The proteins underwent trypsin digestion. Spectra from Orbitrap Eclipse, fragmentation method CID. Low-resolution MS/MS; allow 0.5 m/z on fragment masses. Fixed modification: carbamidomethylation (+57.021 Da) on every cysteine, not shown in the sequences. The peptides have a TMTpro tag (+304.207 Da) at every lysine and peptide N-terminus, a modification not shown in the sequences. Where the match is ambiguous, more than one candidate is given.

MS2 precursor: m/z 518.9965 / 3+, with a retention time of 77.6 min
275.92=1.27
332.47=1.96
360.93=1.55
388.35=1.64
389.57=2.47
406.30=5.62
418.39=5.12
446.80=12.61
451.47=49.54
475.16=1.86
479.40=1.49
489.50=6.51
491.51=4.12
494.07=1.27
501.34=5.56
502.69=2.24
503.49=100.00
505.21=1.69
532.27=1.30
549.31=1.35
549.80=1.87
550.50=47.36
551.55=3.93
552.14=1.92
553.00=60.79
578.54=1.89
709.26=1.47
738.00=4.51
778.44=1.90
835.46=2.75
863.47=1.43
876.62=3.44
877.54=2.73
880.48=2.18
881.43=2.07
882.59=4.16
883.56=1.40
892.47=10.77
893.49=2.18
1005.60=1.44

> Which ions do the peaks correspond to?
- 451.47: y1
- 550.50: y2
- 489.50: y7(2+)
- 778.44: b5
- 835.46: b6
- 418.39: b6(2+)
- 892.47: b7
- 446.80: b7(2+)
- 1005.60: b8
- 503.49: b8(2+)
- 553.00: b9(2+)
- 551.55: y2 iso1
- 893.49: b7 iso1

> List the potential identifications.
SSVSLGGIVK
Match probability: 99%

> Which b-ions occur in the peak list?
b5, b6, b7, b8 and b9.

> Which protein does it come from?
Regulator of G-protein signaling 9 (Rgs9, O54828), residues 240 to 249.

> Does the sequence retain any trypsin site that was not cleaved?
Zero.

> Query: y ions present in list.
y1, y2 and y7.